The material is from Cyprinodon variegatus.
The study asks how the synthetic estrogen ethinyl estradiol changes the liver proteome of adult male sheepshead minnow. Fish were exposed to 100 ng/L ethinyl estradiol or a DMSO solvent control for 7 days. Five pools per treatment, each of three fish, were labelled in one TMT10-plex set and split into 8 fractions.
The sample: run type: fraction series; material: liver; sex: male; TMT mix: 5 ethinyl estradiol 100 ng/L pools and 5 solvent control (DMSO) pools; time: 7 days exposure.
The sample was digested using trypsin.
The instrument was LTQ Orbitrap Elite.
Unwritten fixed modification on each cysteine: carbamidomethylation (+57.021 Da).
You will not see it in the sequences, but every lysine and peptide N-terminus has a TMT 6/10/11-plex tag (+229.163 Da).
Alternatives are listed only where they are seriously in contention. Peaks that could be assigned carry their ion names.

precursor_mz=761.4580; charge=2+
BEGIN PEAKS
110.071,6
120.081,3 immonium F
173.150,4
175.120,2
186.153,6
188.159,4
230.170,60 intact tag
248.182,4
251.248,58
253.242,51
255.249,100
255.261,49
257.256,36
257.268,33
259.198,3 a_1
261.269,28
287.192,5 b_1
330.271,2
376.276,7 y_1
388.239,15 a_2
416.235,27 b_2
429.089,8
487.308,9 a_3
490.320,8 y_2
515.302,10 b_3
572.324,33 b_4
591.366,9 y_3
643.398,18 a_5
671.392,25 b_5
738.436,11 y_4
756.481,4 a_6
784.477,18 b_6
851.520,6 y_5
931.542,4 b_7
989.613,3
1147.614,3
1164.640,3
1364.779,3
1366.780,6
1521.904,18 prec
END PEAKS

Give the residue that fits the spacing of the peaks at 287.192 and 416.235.
That is a gap of 129.043, so it matches glutamate (E) (residue mass 129.043).

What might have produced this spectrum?
GEVGVLFTNK
Match probability: 99%
Alternatives: -

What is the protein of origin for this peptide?
Ribosome assembly factor mrt4 (A0A3Q2CWE3), residues 98 to 107.

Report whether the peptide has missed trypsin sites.
None present.